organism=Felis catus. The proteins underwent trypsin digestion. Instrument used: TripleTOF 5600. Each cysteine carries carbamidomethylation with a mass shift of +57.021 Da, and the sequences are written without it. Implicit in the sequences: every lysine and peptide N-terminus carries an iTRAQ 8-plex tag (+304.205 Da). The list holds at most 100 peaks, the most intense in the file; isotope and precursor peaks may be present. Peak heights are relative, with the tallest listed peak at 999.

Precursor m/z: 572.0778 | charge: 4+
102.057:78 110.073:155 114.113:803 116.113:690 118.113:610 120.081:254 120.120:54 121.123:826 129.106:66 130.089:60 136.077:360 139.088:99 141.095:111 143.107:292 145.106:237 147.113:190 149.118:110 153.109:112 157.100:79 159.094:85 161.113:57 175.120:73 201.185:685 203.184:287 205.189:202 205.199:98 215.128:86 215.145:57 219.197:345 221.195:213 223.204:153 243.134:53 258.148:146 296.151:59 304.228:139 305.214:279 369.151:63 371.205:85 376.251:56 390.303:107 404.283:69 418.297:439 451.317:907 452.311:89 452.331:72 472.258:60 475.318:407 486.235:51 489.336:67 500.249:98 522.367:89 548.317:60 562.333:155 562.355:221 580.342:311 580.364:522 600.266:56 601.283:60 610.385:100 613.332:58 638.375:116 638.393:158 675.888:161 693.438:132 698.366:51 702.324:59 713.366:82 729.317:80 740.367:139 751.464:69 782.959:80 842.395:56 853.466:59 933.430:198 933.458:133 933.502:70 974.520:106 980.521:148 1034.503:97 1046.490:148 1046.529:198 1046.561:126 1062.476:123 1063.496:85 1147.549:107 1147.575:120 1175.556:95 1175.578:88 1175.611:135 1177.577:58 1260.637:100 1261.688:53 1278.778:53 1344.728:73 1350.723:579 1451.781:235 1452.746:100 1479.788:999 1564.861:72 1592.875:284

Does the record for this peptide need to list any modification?
No, there is none to report.

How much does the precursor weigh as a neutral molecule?
2284.282 Da, i.e. (m/z − 1.00728) × 4.

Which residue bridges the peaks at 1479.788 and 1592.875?
The separation is 113.087, consistent with leucine or isoleucine (L/I) at residue mass 113.084.

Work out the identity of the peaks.
451.317 y1, 580.364 y2, 693.438 y3, 418.297 b1, 475.318 b2, 638.375 b3, 751.464 b4, 980.521 b6, 1350.723 b9, 1479.788 b10, 1592.875 b11, 853.466 b12^2, 562.355 y2-H2O, 390.303 a1, 610.385 a3, 1451.781 a10, 1564.861 a11, 371.205 internal-DRV, 500.249 internal-RVDE, 136.077 immonium Y, 305.214 intact tag, 114.113 reporter ion, 116.113 reporter ion, 118.113 reporter ion, 120.120 reporter ion

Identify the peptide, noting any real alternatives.
IGYLNDRVDELLEK, probability 0.99

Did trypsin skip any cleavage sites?
Missed cleavages: 1; C-terminal to R7.

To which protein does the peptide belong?
5'-nucleotidase (NT5C3A, A0ABI7WGX9), residues 292 to 305.

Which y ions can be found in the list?
y1, y2 and y3.

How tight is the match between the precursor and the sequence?
A theoretical m/z of 572.0795 puts the error at -2.9 ppm.